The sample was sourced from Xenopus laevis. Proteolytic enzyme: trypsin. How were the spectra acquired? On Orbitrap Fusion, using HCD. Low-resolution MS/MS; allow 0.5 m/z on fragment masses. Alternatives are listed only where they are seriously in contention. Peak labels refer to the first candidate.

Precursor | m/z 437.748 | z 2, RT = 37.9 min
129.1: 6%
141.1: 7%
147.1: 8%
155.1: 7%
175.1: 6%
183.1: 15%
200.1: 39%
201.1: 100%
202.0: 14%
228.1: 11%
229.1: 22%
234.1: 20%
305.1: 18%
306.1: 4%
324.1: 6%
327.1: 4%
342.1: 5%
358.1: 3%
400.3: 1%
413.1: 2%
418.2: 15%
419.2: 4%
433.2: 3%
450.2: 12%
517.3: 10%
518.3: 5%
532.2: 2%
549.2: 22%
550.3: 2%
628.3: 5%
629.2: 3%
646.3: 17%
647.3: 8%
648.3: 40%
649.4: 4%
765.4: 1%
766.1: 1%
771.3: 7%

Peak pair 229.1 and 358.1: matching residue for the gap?
With a residue mass of 129.0, glutamate (E) matches the gap of 129.0.

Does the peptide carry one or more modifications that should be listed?
No modifications to list.

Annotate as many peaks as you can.
y1 +K at 147.1; y2 +S at 234.1; y3 +A at 305.1; y4 +L at 418.2; y5 +V at 517.3; y6 +E at 646.3; b2 +DL at 229.1; b3 +E at 358.1; y1-18 at 129.1; y4-18 at 400.3; y6-18 at 628.3; a2 at 201.1; y4 M+1 at 419.2; y6 M+1 at 647.3

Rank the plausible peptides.
* DLEVLASK - 99%